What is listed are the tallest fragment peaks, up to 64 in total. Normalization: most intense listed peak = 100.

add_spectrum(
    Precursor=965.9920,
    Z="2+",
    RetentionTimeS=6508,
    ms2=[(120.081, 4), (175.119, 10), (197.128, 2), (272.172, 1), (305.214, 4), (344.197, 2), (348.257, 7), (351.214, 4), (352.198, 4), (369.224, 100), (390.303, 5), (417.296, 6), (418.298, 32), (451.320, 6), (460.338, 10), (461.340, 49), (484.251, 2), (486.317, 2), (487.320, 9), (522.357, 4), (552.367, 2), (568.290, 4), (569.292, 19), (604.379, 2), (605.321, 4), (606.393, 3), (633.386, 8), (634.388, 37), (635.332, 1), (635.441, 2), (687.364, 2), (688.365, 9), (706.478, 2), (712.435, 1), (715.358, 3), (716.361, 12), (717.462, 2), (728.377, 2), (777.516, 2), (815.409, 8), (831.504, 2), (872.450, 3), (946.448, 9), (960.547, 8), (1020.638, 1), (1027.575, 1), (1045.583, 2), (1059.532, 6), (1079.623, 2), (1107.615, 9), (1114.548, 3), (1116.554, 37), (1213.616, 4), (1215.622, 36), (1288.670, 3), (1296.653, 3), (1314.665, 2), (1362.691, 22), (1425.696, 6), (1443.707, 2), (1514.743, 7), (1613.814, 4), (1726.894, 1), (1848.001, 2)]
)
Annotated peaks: y1 (175.119) | y2 (272.172) | y3 (369.224) | y4 (484.251) | y6 (728.377) | y7 (815.409) | y8 (946.448) | y9 (1059.532) | y11 (1215.622) | y12 (1362.691) | b1 (418.298) | b2 (569.292) | b3 (716.361) | b5 (872.450) | y3-H2O (351.214) | y3-NH3 (352.198) | a1 (390.303) | a3 (688.365) | immonium F (120.081) | whole tag (305.214)
Peptide: (tmtpro)-LC(triox)FVGLMSMIDPPR
Confidence: 90%
Elemental formula: C78[13C]7H140N18[15N]2O24S3
Monoisotopic mass: 1929.9687 Da
Precursor mass error: +0.4 ppm
Matched intensity: 52%
Order taken from the database: V4-G5, M9-I10

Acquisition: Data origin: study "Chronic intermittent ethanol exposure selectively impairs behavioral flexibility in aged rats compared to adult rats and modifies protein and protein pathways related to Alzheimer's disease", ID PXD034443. Organism: Rattus norvegicus. Sample details: material: hippocampus; time: aged (70 weeks old at start); tmt mix: ethanol gavage and water gavage rats; fraction: 21. Digestion protease: trypsin. Instrument used: Q Exactive HF.